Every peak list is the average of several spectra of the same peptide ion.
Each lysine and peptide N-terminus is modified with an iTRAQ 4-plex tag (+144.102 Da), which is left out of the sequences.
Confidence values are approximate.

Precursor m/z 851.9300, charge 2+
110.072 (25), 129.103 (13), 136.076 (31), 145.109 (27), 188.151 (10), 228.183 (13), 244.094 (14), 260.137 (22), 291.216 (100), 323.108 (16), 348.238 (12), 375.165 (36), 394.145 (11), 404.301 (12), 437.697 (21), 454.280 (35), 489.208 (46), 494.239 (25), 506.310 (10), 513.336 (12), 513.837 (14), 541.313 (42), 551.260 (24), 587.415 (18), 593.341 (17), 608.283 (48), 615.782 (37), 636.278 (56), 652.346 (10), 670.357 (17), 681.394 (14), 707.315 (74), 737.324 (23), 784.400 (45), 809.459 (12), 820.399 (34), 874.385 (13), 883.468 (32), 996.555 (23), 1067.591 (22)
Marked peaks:
- y1 +K, 291.216
- y2 +Y, 454.280
- y3 +S, 541.313
- y4 +E, 670.357
- y5 +N, 784.400
- y6 +V, 883.468
- y7 +L, 996.555
- y8 +A, 1067.591
- b1 +D, 260.137
- b2 +D, 375.165
- b3 +N, 489.208
- b4 +F, 636.278
- b5 +A, 707.315
- b6 +L, 820.399
- y4-H2O, 652.346
- a4, 608.283
- int(NE), 244.094
- Y immonium, 136.076
- intact tag, 145.109
Proposed peptide: DDNFALVNESYK
Confidence: 0.99
Theoretical neutral mass: 1701.8454 Da; Backbone bonds with an ion: 11 of 11; Stretches of unproven order: none

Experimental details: Sample: Plasmodium falciparum. Method used for fragmentation: HCD.